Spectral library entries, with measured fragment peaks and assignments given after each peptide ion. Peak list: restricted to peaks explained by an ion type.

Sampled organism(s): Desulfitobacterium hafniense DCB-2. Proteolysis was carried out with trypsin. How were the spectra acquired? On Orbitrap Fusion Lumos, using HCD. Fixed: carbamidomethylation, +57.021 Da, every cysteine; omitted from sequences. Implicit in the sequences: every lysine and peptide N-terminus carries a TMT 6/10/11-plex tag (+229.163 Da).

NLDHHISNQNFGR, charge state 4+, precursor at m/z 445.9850
101.07   5 [Q immonium]
110.07   93 [H immonium]
112.09   3 [R-NH3 immonium]
120.08   25 [F immonium]
158.09   17 [y1-NH3]
175.12   26 [y1]
215.12   11 [y2-NH3]
223.16   8 [internal HI-CO]
230.17   10 [whole tag]
232.14   55 [y2]
247.13   4 [y4 2+]
251.15   8 [internal HI]
275.13   11 [internal HH]
316.22   4 [a1]
344.22   22 [b1]
355.20   6 [b4 2+]
362.18   5 [y3-NH3]
379.21   36 [y3]
387.54   2 [b8 3+]
414.72   6 [b5-H2O 2+]
423.73   37 [b5 2+]
429.31   4 [a2]
452.23   2 [internal HISN]
457.30   11 [b2]
471.26   2 [b6-H2O 2+]
475.24   2 [y4-H2O]
476.23   14 [y4-NH3]
480.27   6 [b6 2+]
493.25   20 [y4]
503.24   3 [internal LDHH]
504.22   5 [internal NQNF]
514.78   6 [b7-H2O 2+]
523.79   4 [b7 2+]
571.80   2 [b8-H2O 2+]
572.33   79 [b3]
580.81   4 [b8 2+]
604.29   6 [y5-NH3]
681.39   18 [a4]
691.38   12 [b4-H2O]
709.39   100 [b4]
846.45   5 [b5]
Match confidence: 0.99